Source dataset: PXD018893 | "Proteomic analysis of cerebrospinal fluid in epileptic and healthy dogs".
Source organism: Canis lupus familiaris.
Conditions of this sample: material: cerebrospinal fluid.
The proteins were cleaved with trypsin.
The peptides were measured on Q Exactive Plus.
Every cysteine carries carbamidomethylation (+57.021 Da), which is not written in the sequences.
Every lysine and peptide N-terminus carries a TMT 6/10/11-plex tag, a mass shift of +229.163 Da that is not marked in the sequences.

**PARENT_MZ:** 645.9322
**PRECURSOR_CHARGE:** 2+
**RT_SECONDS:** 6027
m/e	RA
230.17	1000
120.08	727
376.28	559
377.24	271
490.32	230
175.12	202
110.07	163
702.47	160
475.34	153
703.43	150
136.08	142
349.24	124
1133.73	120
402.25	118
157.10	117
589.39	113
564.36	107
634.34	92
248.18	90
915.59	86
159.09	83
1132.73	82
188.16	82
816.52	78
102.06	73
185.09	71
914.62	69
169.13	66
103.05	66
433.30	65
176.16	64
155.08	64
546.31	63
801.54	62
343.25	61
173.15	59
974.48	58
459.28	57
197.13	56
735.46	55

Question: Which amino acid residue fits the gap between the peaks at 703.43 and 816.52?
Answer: A gap of 113.09 fits leucine or isoleucine (L/I), residue mass 113.08.

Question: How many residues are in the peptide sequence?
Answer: The peptide is 7 residues long.

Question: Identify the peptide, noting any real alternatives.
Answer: FLVNLVK (prob. 99%)

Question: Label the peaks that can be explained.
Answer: 120.08 immonium F; 230.17 intact tag; 349.24 a1; 376.28 y1; 377.24 b1; 475.34 y2; 490.32 b2; 589.39 b3; 702.47 y4; 703.43 b4; 801.54 y5; 816.52 b5; 914.62 y6; 915.59 b6

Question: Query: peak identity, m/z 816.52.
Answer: The ion at m/z 816.52 is b5, corresponding to the first 5 residues (FLVNL), charge 1+.

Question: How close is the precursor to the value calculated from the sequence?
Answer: Since the calculated m/z is 645.9311, the error works out to +1.7 ppm.

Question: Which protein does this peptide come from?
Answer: Afamin (AFM, A0A8I3NCZ8), residues 550 to 556.